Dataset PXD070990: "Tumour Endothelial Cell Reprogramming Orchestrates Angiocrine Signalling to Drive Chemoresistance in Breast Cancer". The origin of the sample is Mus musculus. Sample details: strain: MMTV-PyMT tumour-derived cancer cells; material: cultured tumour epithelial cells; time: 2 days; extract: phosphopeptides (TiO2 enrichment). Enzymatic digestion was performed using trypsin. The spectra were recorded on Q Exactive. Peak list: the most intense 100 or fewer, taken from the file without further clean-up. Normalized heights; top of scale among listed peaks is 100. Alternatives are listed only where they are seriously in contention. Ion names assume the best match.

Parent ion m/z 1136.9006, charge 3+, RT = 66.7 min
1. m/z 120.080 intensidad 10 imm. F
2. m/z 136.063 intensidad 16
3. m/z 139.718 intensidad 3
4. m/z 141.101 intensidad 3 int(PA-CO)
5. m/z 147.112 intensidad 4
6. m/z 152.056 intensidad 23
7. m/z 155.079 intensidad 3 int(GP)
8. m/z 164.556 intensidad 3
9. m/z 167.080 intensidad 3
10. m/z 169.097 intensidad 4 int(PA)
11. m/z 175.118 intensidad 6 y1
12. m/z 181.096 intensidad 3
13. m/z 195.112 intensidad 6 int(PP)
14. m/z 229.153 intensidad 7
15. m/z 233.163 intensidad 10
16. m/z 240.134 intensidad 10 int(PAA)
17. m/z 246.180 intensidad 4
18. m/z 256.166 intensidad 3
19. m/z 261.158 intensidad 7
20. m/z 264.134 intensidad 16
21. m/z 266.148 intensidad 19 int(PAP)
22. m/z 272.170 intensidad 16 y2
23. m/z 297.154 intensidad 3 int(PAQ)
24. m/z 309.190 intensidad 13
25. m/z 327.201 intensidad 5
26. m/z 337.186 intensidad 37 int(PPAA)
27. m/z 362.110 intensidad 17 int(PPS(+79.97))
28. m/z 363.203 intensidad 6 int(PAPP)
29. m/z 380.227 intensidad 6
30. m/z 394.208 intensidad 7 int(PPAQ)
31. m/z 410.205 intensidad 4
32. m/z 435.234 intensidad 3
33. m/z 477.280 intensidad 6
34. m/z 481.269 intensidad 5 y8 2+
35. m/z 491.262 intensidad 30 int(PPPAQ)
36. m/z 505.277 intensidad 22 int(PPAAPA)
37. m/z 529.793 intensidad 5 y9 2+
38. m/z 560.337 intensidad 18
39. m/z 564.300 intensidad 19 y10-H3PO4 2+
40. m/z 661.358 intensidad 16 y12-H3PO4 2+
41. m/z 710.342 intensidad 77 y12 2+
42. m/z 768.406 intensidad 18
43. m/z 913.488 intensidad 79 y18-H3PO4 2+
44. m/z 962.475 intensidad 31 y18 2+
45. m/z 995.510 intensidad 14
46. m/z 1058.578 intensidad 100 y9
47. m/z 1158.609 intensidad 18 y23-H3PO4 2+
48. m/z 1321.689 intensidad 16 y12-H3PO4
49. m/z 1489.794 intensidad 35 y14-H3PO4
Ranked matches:
#1 NQQQGLTGPAPPPAQPPAAPAPPS(+79.97)PPFGFQLPR | fairly confident
Molecular formula: C153H231N42O45P | Theoretical neutral mass: 3407.6816 Da | Matched intensity: 76% | Backbone bonds with an ion: 6 of 32 | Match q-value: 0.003 | Protein: mRNA decay activator protein ZFP36L2 (Zfp36l2, P23949) | Location: 393-425 | Neutral mass: 3407.680 Da | Residues the ladder does not order: N1-Q15, P16-A21, P22-S24, P26-L31